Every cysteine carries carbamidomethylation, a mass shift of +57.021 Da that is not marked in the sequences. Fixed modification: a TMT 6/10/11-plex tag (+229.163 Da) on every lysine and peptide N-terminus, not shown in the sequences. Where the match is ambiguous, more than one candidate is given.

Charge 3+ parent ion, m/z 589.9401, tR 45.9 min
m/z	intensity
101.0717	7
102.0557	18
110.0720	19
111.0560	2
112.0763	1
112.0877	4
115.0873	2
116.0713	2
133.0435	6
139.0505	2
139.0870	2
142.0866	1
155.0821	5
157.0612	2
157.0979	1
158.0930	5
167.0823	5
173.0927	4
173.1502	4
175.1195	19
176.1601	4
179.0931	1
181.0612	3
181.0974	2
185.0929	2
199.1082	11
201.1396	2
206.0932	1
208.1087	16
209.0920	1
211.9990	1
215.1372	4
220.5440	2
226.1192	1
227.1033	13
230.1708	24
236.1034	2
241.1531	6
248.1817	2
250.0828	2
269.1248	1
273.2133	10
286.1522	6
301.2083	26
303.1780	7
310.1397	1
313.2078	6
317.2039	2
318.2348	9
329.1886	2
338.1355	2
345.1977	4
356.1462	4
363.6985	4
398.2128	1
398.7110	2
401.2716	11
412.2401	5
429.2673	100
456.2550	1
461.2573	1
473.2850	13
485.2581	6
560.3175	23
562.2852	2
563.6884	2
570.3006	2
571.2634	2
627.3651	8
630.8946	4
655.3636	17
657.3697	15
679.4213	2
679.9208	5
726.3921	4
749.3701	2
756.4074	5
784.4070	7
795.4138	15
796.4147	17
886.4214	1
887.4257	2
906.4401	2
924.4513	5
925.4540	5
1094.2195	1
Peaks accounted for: 101.0717 immonium Q; 102.0557 immonium E; 112.0877 immonium R-NH3; 133.0435 immonium C(cam); 157.0979 int(PS-CO); 158.0930 y1-NH3; 167.0823 int(PS-H2O); 175.1195 y1; 185.0929 int(PS); 199.1082 int(PE-CO); 209.0920 int(PE-H2O); 226.1192 int(QP); 227.1033 int(PE); 230.1708 cleaved tag; 273.2133 a1; 286.1522 y2-NH3; 301.2083 b1; 303.1780 y2; 329.1886 y6²⁺; 338.1355 int(PEE-H2O); 356.1462 int(PEE); 363.6985 y7-H3PO4²⁺; 401.2716 a2; 412.2401 b2-NH3; 429.2673 b2; 456.2550 y4-NH3; 473.2850 y4; 560.3175 y5; 627.3651 a4; 655.3636 b4; 657.3697 y6; 726.3921 y7-H3PO4; 756.4074 a5; 784.4070 b5; 886.4214 y8-H3PO4
Match: AQPEECS[+79.9663]PSGLQR, secure
Mods: phosphorylation on S7 | Formula: C66[13C]4H116N20[15N]O28PS | Mass error: +7.0 ppm | Bonds covered: 9 of 12 | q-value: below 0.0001 | Order not shown by the fragments: P3-E4, C6-S7, G10-L11

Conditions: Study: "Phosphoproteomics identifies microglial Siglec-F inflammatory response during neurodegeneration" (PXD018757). In terms of species, the sample is from Mus musculus. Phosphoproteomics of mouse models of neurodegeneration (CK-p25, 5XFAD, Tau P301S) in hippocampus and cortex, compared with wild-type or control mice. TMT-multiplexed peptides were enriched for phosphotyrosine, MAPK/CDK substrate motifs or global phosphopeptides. Experimental condition: method: TMT labelled, phosphopeptide enrichment, LC-MS/MS. The proteins had been digested by trypsin. MS/MS fragmentation: HCD.